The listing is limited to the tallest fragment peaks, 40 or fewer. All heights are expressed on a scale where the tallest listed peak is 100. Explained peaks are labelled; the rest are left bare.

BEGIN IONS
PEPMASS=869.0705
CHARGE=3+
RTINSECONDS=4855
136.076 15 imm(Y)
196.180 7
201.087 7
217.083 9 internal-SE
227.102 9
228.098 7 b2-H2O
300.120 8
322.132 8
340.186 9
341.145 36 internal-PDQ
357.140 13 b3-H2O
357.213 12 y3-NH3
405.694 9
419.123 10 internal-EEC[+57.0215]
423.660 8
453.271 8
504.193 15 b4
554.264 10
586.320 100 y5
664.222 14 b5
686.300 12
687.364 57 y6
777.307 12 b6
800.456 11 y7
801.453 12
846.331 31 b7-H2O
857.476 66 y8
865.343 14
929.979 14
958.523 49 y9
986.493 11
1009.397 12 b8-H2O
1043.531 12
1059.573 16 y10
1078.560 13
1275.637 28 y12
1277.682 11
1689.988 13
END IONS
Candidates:
* [+57.0215]-STEEC[+57.0215]LSYFGVSETTGLTPDQVK - unlikely, 35%
* something unlisted - likely, 65%

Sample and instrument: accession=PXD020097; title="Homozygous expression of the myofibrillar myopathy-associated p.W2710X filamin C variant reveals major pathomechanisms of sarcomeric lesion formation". Origin (species): Mus musculus. Conditions of this sample: material: soleus muscle fiber sarcoplasm, laser-microdissected; extract: tryptic digest. Digestion enzyme: trypsin. MS used: Q Exactive.